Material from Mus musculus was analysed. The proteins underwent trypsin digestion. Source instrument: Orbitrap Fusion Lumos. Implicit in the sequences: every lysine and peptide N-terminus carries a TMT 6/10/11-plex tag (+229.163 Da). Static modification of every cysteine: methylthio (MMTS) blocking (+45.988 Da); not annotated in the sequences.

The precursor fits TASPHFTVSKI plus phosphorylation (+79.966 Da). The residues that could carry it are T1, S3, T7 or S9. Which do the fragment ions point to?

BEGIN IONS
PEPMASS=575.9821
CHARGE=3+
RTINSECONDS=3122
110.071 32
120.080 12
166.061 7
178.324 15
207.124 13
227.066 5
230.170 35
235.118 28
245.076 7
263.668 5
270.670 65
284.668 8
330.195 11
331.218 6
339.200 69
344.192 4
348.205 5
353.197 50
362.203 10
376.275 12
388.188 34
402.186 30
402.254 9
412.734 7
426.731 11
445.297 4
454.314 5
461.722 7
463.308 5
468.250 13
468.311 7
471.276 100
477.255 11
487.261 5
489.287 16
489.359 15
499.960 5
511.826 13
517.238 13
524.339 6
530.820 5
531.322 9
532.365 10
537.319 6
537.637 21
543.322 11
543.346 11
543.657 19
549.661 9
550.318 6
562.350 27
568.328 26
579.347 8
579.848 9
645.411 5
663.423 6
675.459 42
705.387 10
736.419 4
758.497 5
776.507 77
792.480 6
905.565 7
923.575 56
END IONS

The assignment to S3 agrees with b1 at 331.218 and b2 at 402.254, while the assignment to T1 does not. b5++ at 402.186, y5 at 776.507 and y6 at 923.575: consistent with S3, not with T7. y4 at 675.459, y5 at 776.507 and y6 at 923.575: consistent with S3, not with S9. It sits on S3: TAS(ph)PHFTVSKI.

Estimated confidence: confident
Labelled peaks:
489.359  y2
675.459  y4
776.507  y5
923.575  y6
530.820  y7++
579.347  y8++
331.218  b1
402.254  b2
402.186  b5++
758.497  y5-H2O
905.565  y6-H2O
471.276  b3-H3PO4
568.328  b4-H3PO4
705.387  b5-H3PO4
353.197  b5-H3PO4++
426.731  b6-H3PO4++
477.255  b7-H3PO4++
517.238  b7-H2O++
543.322  p-H3PO4+++
207.124  internal PH-CO
235.118  internal PH
445.297  internal SK
645.411  internal TVSK
110.071  Imm-H
120.080  Imm-F
230.170  cleaved tag
543.657  p-H3PO4+++ isotope
579.848  y8++ isotope